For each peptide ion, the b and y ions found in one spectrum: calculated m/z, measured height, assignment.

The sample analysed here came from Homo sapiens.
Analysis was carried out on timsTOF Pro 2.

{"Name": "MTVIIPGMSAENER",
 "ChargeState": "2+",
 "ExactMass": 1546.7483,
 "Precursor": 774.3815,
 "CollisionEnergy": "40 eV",
 "peak_list": [[1315.667,15,"y12"],[1244.601,13,"b12"],[1103.515,52,"y10"],[990.431,37,"y9"],[893.378,43,"y8"],[843.447,40,"b8"],[705.316,34,"y6"],[558.332,13,"b5"],[445.248,42,"b4"],[332.164,100,"b3"]]}

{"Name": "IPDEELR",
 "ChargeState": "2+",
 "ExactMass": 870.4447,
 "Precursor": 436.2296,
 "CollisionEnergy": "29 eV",
 "peak_list": [[758.368,91,"y6"],[697.340,20,"b6"],[661.315,86,"y5"],[584.256,26,"b5"],[546.288,100,"y4"],[455.214,26,"b4"],[417.246,27,"y3"],[288.203,24,"y2"],[211.144,47,"b2"]]}

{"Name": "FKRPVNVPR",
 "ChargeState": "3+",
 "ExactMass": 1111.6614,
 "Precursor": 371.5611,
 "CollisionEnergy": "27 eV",
 "peak_list": [[742.436,9,"b6"],[681.404,63,"y6"],[628.393,15,"b5"],[485.283,29,"y4"],[483.304,100,"y8 2+"],[432.272,36,"b3"],[419.256,39,"y7 2+"]]}

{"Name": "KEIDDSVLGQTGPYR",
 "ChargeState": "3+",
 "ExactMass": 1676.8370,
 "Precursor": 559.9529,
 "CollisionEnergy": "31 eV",
 "peak_list": [[1085.547,8,"b10"],[990.537,24,"y9"],[957.489,14,"b9"],[900.467,21,"b8"],[891.468,16,"y8"],[787.383,71,"b7"],[778.384,52,"y7"],[752.370,5,"b14 2+"],[721.363,31,"y6"],[688.315,17,"b6"],[601.283,14,"b5"],[593.801,23,"b11 2+"],[593.304,44,"y5"],[543.277,12,"b10 2+"],[492.257,100,"y4"],[486.256,14,"b4"],[479.248,30,"b9 2+"],[450.737,18,"b8 2+"],[435.235,26,"y3"],[338.182,24,"y2"],[297.156,22,"y5 2+"],[218.121,36,"y3 2+"]]}

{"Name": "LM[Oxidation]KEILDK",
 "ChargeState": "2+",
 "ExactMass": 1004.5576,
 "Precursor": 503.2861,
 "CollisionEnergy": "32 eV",
 "peak_list": [[892.481,23,"y7"],[859.459,57,"b7"],[745.445,76,"y6"],[744.432,50,"b6"],[631.348,66,"b5"],[617.350,49,"y5"],[518.264,50,"b4"],[488.308,64,"y4"],[389.222,68,"b3"],[375.224,100,"y3"],[262.140,85,"y2"],[261.127,52,"b2"]]}

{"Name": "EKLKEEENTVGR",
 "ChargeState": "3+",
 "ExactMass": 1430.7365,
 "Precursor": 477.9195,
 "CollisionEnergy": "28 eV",
 "peak_list": [[886.452,100,"b7"],[804.385,36,"y7"],[757.409,34,"b6"],[675.342,34,"y6"],[629.320,34,"b11 2+"],[587.807,70,"y10 2+"],[546.299,67,"y5"],[432.257,38,"y4"],[331.209,50,"y3"],[232.140,61,"y2"]]}

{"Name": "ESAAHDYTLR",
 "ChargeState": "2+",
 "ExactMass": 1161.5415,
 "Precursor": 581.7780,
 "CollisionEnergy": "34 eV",
 "peak_list": [[1033.506,34,"y9"],[988.437,51,"b9"],[946.474,41,"y8"],[875.437,49,"y7"],[804.400,49,"y6"],[774.305,63,"b7"],[667.341,100,"y5"],[611.242,54,"b6"],[552.314,38,"y4"],[496.215,66,"b5"],[389.251,75,"y3"],[288.119,44,"b3"]]}